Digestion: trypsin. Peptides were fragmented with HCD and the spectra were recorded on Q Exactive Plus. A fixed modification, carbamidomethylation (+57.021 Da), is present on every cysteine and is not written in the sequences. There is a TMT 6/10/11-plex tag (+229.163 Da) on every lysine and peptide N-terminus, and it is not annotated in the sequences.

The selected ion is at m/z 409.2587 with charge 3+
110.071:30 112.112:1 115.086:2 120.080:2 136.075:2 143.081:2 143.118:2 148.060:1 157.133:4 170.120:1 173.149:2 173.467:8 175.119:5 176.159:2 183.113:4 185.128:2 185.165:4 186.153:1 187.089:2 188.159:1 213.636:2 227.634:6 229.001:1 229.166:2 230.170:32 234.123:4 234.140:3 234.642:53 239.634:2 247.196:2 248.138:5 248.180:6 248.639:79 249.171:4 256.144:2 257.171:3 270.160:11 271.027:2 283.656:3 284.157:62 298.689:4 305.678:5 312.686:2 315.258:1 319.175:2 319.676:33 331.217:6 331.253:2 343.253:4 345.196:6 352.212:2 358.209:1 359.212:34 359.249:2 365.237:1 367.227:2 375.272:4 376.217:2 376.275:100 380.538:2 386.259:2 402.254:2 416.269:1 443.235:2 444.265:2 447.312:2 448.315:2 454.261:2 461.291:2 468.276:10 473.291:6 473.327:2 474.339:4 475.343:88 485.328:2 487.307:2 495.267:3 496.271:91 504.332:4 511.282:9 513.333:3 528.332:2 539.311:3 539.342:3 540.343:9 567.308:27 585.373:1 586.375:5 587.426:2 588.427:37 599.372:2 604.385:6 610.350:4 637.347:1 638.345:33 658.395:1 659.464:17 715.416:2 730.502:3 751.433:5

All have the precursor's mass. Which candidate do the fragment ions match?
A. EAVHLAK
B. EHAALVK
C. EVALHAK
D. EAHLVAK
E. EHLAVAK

(B)

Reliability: 99%
Annotated peaks: 376.275 -> y1; 475.343 -> y2; 588.427 -> y3; 659.464 -> y4; 730.502 -> y5; 359.212 -> b1; 496.271 -> b2; 248.639 -> b2 2+; 567.308 -> b3; 284.157 -> b3 2+; 638.345 -> b4; 319.676 -> b4 2+; 751.433 -> b5; 376.217 -> b5 2+; 359.249 -> y1-NH3; 239.634 -> b2-H2O 2+; 331.217 -> a1; 468.276 -> a2; 539.311 -> a3; 610.350 -> a4; 115.086 -> AA-CO internal; 143.081 -> AA internal; 157.133 -> AL-CO internal; 185.128 -> AL internal; 110.071 -> imm H; 230.170 -> cleaved tag